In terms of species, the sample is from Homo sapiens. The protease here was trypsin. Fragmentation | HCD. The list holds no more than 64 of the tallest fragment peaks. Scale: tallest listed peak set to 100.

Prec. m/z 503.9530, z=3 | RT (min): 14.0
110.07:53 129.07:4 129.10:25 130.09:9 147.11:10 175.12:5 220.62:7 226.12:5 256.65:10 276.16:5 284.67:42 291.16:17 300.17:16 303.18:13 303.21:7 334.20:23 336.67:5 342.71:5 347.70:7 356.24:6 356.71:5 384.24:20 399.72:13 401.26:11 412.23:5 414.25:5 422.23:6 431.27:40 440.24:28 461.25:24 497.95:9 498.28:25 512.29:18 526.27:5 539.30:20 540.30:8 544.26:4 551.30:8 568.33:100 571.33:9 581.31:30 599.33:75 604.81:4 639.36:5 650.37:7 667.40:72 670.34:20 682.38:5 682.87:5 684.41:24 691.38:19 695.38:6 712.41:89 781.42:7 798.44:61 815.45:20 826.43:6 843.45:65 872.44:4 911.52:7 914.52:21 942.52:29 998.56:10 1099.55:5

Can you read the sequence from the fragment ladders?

The neutral mass of the precursor (m/z 503.9530, 3+) is 1508.837 Da.

y series, read from the C-terminus, beginning at water plus a proton (19.018):
y1 147.11: +128.09 = K
y2 303.21: +156.10 = R
y3 431.27: +128.06 = Q
y4 568.33: +137.06 = H
y5 667.40: +99.07 = V
y6 798.44: +131.04 = M
y7 911.52: +113.08 = L/I
y8 998.56: +87.04 = S
Taking the last y ion from MH+ leaves 511.28 = an unread stretch

From the N-terminus, the b series, with one proton (1.007) as its origin:
b? 384.24: +383.23 = an unread stretch
b? 512.29: +128.05 = Q
b? 599.33: +87.04 = S
b? 712.41: +113.08 = L/I
b? 843.45: +131.04 = M
b? 942.52: +99.07 = V

Reading, N- to C-terminus: [383.23]QSLMVHQRK (unresolved stretches are given as masses). Mass does not tell L from I, so L stands for either.

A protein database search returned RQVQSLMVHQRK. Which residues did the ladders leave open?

383.23: RQV, 383.228 by calculation
Calculated mass 1508.836 Da; observed 1508.837 Da.

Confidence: 99%
Assignments:
y4+	568.33
b6+	712.41
b5+	599.33
y5+	667.40
b7+	843.45
y6+	798.44
imm. H	110.07
y4++	284.67
y3+	431.27
b5-H2O+	581.31
b8+	942.52
y1-H2O+	129.10
p-NH3+++	498.28
a6+	684.41
y5++	334.20
a8+	914.52
a7+	815.45
b3+	384.24
b4+	512.29
b5-H2O++	291.16
b5++	300.17
y6++	399.72
b4++	256.65
y1+	147.11
y8+	998.56
a5+	571.33
p-H2O+++	497.95
y1-NH3+	130.09
y4-NH3+	551.30
y6-NH3+	781.42
b6-H2O++	347.70
y2+	303.21
y5-NH3+	650.37
y7+	911.52
b7-NH3+	826.43
b6-NH3+	695.38
b7++	422.23
a3+	356.24
y3-NH3+	414.25
b11++	682.38
b6++	356.71
y4-NH3++	276.16